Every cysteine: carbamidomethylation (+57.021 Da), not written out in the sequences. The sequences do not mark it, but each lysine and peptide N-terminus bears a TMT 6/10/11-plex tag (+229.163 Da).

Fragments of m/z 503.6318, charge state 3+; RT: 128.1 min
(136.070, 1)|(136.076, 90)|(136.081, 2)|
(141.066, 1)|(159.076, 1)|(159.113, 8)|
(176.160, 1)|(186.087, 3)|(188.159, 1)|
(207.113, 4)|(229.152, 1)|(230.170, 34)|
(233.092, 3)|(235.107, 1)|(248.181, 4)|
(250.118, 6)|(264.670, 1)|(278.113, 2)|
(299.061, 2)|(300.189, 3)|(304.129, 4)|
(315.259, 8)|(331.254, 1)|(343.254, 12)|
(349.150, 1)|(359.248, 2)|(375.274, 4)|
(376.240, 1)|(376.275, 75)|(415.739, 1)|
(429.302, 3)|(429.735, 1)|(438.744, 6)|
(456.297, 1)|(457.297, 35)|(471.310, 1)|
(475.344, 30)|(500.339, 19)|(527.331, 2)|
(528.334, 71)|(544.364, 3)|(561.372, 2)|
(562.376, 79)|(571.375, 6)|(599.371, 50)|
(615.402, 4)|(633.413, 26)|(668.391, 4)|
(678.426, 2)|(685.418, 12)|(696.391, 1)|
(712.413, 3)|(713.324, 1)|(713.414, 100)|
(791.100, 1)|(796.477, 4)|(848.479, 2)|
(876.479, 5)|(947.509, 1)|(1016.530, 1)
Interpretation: INAANYASVK [0.99]
Modified residues: only the fixed ones
Chemical formula: C62[13C]8H115N15[15N]2O19
Precursor error: -1.9 ppm
Matched intensity: 92%
Bond coverage: 9 of 9
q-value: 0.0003
Neutral mass: 1507.874 Da
Stretches of unproven order: none
Ion assignments:
713.414	b5+
136.076	immonium Y
562.376	y3+
376.275	y1+
528.334	b3+
599.371	b4+
457.297	b2+
230.170	tag ion
475.344	y2+
633.413	y4+
500.339	a3+
343.254	b1+
685.418	a5+
315.259	a1+
571.375	a4+
250.118	int NY-CO
876.479	b6+
615.402	y4-H2O+
207.113	int YA-CO
796.477	y5+
429.302	a2+
186.087	int NA
544.364	y3-H2O+
359.248	y1-NH3+
848.479	a6+
278.113	int NY
696.391	b5-NH3+
947.509	b7+
159.076	int AS
1016.530	b8-H2O+
235.107	int YA
141.066	int AS-H2O
349.150	int ANY

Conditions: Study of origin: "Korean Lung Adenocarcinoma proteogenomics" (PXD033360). Material from Homo sapiens was analysed. Sample conditions: material: lung tissue; clinical group: never-smoker lung adenocarcinoma without EGFR or ALK alteration; extract: tryptic peptides, high-pH reversed-phase fraction, global proteome; fraction: 15. The protease here was trypsin. Fragment spectra were generated by HCD and measured on Q Exactive.